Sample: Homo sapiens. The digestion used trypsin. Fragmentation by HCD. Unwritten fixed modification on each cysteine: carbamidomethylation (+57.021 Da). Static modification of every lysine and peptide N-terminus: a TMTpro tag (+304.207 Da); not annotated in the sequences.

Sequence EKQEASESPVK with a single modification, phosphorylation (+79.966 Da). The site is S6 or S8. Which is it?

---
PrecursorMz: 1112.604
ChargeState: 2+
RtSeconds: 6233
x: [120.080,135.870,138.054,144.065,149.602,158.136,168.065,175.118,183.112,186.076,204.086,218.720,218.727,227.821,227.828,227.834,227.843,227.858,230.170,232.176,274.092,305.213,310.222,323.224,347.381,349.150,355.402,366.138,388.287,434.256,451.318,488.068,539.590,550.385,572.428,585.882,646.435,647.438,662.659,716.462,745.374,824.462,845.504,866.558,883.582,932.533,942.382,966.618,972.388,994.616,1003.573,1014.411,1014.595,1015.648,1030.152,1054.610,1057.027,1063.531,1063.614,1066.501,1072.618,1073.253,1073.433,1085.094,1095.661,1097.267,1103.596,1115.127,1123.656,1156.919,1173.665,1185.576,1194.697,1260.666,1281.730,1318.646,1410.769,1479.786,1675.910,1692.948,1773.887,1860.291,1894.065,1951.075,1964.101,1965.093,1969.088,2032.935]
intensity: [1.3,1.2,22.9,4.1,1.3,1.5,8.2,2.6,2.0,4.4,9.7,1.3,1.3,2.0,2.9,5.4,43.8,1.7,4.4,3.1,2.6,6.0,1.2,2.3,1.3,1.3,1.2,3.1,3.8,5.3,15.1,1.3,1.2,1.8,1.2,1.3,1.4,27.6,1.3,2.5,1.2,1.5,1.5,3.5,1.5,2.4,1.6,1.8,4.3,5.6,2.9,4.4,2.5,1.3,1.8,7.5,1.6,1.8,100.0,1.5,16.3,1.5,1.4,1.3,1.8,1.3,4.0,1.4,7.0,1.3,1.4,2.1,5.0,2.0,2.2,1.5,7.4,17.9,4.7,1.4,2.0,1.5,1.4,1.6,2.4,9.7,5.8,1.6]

It sits on S8: EKQEASES(+79.97)PVK. Fits S8, not S6: b6 at 1281.730 and b7 at 1410.769.

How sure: 99%
Explained peaks:
- y1, 451.318
- y2, 550.385
- y3, 647.438
- b1, 434.256
- b2, 866.558
- b3, 994.616
- b4, 1123.656
- b5, 1194.697
- b6, 1281.730
- b7, 1410.769
- b10, 1773.887
- y4-H3PO4, 716.462
- y5-H3PO4, 845.504
- y6-H3PO4, 932.533
- y7-H3PO4, 1003.573
- y9-H3PO4, 1260.666
- b8-H3PO4, 1479.786
- b10-H3PO4, 1675.910
- a3, 966.618
- a4, 1095.661
- p-H3PO4 2+, 1063.614
- p-H2O 2+, 1103.596
- cleaved tag, 305.213